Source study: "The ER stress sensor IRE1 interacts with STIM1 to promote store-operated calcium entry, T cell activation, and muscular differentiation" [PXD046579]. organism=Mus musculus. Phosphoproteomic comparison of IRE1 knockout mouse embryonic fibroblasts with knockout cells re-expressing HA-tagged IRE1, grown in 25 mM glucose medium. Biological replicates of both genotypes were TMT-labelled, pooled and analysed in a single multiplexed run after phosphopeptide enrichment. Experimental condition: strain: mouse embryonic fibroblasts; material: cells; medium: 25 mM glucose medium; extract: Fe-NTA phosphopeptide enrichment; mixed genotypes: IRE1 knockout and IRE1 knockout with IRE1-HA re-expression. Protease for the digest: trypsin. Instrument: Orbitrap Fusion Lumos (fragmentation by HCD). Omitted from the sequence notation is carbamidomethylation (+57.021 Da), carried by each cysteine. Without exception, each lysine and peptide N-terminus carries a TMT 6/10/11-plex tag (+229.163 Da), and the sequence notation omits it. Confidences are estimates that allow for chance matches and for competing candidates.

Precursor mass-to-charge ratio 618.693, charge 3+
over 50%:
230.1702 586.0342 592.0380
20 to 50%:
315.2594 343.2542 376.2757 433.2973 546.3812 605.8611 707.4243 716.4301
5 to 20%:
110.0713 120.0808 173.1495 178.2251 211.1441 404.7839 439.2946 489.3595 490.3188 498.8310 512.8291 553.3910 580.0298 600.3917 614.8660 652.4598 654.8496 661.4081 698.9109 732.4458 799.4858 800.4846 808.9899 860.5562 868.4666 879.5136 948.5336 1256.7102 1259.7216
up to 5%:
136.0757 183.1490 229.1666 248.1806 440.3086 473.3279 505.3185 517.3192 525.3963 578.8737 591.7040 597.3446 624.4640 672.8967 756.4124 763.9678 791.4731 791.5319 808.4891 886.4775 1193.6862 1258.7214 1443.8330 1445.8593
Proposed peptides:
#1 IPLVRS(ph)FADIGK [fairly high, 85%]
#2 IPIVRS(ph)FADIGK [very low, 10%]
The I/L forms fit the peaks equally well.
PTMs: phosphorylation on S6 | Elemental formula: C77[13C]8H143N18[15N]2O23P | Intensity explained: 65% | Cleavages seen: 11 of 11 | Measured neutral mass: 1853.057 Da | Residues the ladder does not order: none
Ions assigned, assuming the first:
- Imm-F, 120.0808
- int PL-CO, 183.1490
- int PL, 211.1441
- tag ion, 230.1702
- a1, 315.2594
- b1, 343.2542
- y1, 376.2757
- b5++, 404.7839
- y2, 433.2973
- b6-H3PO4++, 439.2946
- b2, 440.3086
- b7-H3PO4++, 512.8291
- a3, 525.3963
- y3, 546.3812
- b3, 553.3910
- p-H3PO4+++, 586.0342
- b9-H3PO4++, 605.8611
- a4, 624.4640
- b4, 652.4598
- b9++, 654.8496
- y4, 661.4081
- y11-H3PO4++, 707.4243
- y5, 732.4458
- y11++, 756.4124
- b5-NH3, 791.5319
- y6, 879.5136
- y7-H3PO4, 948.5336